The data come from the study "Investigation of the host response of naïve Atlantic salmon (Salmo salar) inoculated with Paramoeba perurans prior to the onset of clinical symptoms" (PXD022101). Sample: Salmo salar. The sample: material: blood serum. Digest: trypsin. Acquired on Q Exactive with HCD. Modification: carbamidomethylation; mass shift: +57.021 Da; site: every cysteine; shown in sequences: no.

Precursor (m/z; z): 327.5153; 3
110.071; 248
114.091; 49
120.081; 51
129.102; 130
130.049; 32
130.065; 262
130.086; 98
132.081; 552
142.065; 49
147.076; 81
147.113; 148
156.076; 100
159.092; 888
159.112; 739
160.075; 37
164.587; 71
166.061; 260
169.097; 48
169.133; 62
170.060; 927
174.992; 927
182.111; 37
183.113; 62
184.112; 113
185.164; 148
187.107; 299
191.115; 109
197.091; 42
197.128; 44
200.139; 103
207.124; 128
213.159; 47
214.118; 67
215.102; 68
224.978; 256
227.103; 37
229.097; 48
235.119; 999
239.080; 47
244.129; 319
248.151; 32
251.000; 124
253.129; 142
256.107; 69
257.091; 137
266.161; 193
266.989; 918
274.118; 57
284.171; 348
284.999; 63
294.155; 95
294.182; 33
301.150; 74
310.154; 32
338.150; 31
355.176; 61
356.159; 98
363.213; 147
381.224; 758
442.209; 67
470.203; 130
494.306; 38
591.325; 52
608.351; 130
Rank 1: WSVNIPHK 99%
Modifications: none
Elemental formula: C46H69N13O11
Matched intensity: 29%
Bonds covered: 6 of 7
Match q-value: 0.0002
Protein match: Hepatocyte growth factor-like protein (LOC106582772, A0A1S3P228)
Residues: 396-403
Organism: Salmo salar
Observed mass: 979.524 Da
Stretches of unproven order: W1-S2
Identified fragments:
immonium H 110.071
y1-H2O 129.102
y1-NH3 130.086
y1 147.113
immonium W 159.092
y3++ 191.115
b2-H2O 256.107
y2-H2O 266.161
b2 274.118
y2 284.171
SVN internal 301.150
b3-H2O 355.176
y3-H2O 363.213
y3 381.224
b4-NH3 470.203
y4 494.306
y5-NH3 591.325
y5 608.351